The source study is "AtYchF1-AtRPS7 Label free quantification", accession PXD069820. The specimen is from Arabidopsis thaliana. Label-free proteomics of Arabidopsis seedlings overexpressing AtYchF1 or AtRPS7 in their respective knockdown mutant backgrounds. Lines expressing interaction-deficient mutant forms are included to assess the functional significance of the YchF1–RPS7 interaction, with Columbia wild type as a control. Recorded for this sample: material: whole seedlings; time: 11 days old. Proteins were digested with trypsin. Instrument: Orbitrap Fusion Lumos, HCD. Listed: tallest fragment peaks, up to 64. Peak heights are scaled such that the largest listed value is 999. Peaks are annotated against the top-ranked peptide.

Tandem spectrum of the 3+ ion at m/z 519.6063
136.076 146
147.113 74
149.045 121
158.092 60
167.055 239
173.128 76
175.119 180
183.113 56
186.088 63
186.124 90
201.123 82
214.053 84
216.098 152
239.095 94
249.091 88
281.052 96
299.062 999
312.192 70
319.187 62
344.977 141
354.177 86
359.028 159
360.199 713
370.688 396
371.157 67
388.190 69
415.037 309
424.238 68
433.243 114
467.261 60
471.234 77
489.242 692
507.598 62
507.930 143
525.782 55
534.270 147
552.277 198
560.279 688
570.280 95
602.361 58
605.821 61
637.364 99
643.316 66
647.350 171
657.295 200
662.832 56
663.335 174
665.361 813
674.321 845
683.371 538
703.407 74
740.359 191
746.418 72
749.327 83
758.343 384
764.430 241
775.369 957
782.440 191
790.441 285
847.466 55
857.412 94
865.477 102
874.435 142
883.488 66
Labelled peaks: 175.119 [y1 +R], 360.199 [y3 +GQ], 489.242 [y4 +E], 560.279 [y5 +A], 674.321 [y6 +N], 775.369 [y7 +T], 388.190 [y7^2], 874.435 [y8 +V], 683.371 [b7], 782.440 [b8 +V], 883.488 [b9 +T], 158.092 [y1-NH3], 471.234 [y4-H2O], 657.295 [y6-NH3], 758.343 [y7-NH3], 857.412 [y8-NH3], 354.177 [b4-H2O], 552.277 [b6-H2O], 665.361 [b7-H2O], 764.430 [b8-H2O], 865.477 [b9-H2O], 433.243 [b9-H2O^2], 525.782 [b11-H2O^2], 216.098 [a3], 173.128 [int. VT-CO], 183.113 [int. VT-H2O], 186.088 [int. NA], 186.124 [int. GK], 201.123 [int. VT], 312.192 [int. PTI]
Match: EGGKPTIVTNAEGQR
Confidence: 0.99
Precursor mass error: +1.1 ppm; Matched intensity: 61%; Bond coverage: 7 of 14; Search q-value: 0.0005; Observed mass: 1555.797 Da; Specificity: one end was not made by the enzyme